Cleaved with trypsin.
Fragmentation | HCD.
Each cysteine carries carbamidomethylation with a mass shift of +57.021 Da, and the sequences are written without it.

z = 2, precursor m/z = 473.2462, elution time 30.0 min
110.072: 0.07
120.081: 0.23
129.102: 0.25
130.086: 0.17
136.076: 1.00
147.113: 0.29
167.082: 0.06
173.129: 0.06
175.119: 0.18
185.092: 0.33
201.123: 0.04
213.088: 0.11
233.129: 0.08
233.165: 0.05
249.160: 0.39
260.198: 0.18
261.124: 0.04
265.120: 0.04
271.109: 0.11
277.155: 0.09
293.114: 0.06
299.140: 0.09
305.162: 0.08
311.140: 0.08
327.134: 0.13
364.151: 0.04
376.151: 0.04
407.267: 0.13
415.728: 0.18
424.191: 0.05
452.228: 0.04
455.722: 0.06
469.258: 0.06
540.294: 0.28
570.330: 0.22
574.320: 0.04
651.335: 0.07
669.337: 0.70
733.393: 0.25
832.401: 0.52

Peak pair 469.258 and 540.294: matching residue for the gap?
Subtraction gives 71.036, which matches the residue mass of alanine (A) (71.037).

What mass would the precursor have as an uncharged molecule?
944.478 Da, i.e. (m/z − 1.00728) × 2.

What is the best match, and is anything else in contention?
* IYEAFFR: 0.99

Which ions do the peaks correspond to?
120.081 imm F, 136.076 imm Y, 175.119 y(1), 249.160 a(2), 265.120 internal-YE-CO, 277.155 b(2), 293.114 internal-YE, 305.162 y(2)-NH3, 364.151 internal-YEA, 452.228 y(3)-NH3, 469.258 y(3), 540.294 y(4), 669.337 y(5), 832.401 y(6)

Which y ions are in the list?
y1, y3, y4, y5 and y6.

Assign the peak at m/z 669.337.
The peak at m/z 669.337 belongs to y(5), i.e. the last 5 residues (EAFFR), charge 1+.

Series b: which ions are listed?
b2.

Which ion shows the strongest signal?
The ion imm Y gives the peak at m/z 136.076; it corresponds to the immonium ion of tyrosine.